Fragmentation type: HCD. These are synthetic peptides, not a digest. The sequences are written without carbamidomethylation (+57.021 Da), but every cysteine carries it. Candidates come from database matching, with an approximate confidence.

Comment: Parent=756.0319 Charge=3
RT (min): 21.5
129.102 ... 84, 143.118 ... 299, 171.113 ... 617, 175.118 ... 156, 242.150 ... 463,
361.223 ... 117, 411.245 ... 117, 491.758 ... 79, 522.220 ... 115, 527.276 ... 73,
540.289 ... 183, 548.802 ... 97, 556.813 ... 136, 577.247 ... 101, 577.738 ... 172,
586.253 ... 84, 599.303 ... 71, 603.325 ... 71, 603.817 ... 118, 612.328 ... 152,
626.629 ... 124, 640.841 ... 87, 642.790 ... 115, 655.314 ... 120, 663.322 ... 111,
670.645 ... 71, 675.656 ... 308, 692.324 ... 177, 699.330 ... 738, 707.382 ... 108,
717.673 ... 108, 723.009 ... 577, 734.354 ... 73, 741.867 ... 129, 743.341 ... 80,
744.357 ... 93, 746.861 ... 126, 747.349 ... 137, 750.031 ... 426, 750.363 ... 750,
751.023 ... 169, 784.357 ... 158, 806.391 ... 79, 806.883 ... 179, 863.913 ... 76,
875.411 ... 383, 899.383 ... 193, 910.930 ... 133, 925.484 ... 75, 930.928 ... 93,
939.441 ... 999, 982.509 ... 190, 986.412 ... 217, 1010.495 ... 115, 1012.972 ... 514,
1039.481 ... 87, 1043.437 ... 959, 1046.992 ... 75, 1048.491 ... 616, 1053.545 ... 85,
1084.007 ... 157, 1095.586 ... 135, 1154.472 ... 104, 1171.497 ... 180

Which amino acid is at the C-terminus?
That is arginine (R).

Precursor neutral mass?
The m/z less the proton mass (1.00728), all multiplied by 3, is 2265.074 Da.

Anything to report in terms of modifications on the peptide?
None.

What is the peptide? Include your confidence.
1) VAAFGAHKAELQGSDEDEHVR (prob. 0.99)

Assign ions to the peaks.
175.12 [y1], 411.25 [y3], 540.29 [y4], 655.31 [y5], 784.36 [y6], 899.38 [y7], 986.41 [y8], 1043.44 [y9], 522.22 [y9(2+)], 1171.50 [y10], 586.25 [y10(2+)], 642.79 [y11(2+)], 806.88 [y14(2+)], 875.41 [y15(2+)], 910.93 [y16(2+)], 939.44 [y17(2+)], 1012.97 [y18(2+)], 675.66 [y18(3+)], 1048.49 [y19(2+)], 699.33 [y19(3+)], 1084.01 [y20(2+)], 723.01 [y20(3+)], 171.11 [b2], 242.15 [b3], 982.51 [b10], 491.76 [b10(2+)], 1095.59 [b11], 612.33 [b12(2+)], 640.84 [b13(2+)], 741.87 [b15(2+)], 806.39 [b16(2+)], 863.91 [b17(2+)], 1154.47 [y10-NH3], 577.25 [y10-H2O(2+)], 577.74 [y10-NH3(2+)], 930.93 [y17-NH3(2+)], 1039.48 [y19-H2O(2+)], 603.33 [b12-H2O(2+)], 603.82 [b12-NH3(2+)], 143.12 [a2], 750.03 [parent-H2O(3+)], 750.36 [parent-NH3(3+)]